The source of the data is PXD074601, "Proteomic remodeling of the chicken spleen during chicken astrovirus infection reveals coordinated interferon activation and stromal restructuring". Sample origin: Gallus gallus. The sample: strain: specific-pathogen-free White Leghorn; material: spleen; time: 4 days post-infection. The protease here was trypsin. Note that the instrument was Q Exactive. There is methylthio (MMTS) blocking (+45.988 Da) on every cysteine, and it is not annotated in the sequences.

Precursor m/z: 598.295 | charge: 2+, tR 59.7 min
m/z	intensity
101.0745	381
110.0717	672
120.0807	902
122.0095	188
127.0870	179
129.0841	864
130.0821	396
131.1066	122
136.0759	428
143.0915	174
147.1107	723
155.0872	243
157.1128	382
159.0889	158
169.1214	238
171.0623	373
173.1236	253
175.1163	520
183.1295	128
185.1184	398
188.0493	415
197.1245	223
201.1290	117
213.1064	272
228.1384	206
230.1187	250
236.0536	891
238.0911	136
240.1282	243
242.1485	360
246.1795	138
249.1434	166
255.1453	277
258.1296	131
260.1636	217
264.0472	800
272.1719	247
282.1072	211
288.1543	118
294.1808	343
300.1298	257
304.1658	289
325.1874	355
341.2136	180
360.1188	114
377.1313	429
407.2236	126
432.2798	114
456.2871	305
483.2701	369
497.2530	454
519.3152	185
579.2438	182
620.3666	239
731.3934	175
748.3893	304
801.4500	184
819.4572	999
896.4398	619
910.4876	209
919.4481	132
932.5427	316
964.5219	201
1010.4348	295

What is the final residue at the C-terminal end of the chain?
K, lysine.

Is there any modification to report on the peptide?
Nope.

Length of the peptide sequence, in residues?
The peptide has 11 residues.

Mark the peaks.
y1+ 147.1107
y2+ 246.1795
y4+ 432.2798
y5+ 519.3152
y5++ 260.1636
y6+ 620.3666
y8+ 819.4572
y9+ 932.5427
b2+ 264.0472
b3+ 377.1313
y7-NH3+ 731.3934
y8-H2O+ 801.4500
a2+ 236.0536

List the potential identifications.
{"NCIAQTSSVVK": "near certain"}